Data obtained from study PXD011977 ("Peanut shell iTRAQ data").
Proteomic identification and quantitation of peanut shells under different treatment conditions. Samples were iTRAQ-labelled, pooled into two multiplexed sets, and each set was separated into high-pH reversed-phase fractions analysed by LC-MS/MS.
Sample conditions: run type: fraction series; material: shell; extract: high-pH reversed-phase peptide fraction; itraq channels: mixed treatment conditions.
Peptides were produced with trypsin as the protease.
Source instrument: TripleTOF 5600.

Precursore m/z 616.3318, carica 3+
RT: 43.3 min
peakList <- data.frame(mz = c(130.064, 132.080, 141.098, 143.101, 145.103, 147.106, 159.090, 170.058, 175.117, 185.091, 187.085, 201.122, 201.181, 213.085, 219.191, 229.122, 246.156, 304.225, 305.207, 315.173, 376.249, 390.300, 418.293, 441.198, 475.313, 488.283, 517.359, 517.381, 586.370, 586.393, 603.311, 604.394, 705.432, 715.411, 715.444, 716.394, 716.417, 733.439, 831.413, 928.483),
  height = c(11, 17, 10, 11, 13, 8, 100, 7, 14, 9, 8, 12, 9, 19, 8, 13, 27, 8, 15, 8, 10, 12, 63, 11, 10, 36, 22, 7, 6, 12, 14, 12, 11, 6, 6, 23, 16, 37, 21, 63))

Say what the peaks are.
175.117 → y1
246.156 → y2
488.283 → y4
603.311 → y5
716.394 → y6
831.413 → y7
928.483 → y8
418.293 → b1
517.359 → b2
604.394 → b3
733.439 → b4
586.393 → b3-H2O
390.300 → a1
185.091 → int(PD-CO)
213.085 → int(PD)
441.198 → int(PDLD)
159.090 → imm(W)

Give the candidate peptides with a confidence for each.
- (+304.21)-IVSEWPDLDLEAR (very strong)